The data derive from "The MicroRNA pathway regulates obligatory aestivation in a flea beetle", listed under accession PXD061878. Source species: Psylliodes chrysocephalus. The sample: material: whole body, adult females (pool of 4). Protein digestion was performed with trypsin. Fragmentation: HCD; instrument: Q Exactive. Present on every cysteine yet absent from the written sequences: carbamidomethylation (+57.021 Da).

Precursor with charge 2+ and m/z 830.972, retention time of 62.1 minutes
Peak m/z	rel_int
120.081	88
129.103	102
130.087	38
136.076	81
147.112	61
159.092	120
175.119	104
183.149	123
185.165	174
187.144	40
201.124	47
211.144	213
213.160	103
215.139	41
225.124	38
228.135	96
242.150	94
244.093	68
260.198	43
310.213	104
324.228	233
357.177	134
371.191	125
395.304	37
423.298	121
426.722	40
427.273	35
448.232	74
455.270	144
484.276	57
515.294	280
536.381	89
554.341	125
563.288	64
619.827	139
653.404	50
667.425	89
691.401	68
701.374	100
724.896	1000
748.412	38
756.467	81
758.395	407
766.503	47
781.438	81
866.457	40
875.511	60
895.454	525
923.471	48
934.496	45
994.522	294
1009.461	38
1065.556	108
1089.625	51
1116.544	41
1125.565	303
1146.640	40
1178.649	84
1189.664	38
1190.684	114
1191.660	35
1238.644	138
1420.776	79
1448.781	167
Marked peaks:
* 175.119 = y1
* 515.294 = y5
* 701.374 = y6
* 758.395 = y7
* 895.454 = y8
* 448.232 = y8 2+
* 994.522 = y9
* 1125.565 = y10
* 563.288 = y10 2+
* 1238.644 = y11
* 619.827 = y11 2+
* 1448.781 = y13
* 724.896 = y13 2+
* 781.438 = y14 2+
* 213.160 = b2
* 310.213 = b3
* 423.298 = b4
* 536.381 = b5
* 667.425 = b6
* 1146.640 = b10
* 371.191 = y7-NH3 2+
* 185.165 = a2
* 395.304 = a4
* 183.149 = int LP-CO
* 211.144 = int LP
* 324.228 = int LPL
* 455.270 = int PLLM
* 554.341 = int PLLMV
* 691.401 = int PLLMVH
* 159.092 = immonium W
Top hit: VLPLLMVHGWPGSVR (confidence 99%)
Chemical formula: C78H125N21O17S
Matched intensity: 73%
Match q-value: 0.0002
Taxon: Psylliodes chrysocephalus
Observed mass: 1659.929 Da
Order not fixed by the main ion series: P11-V14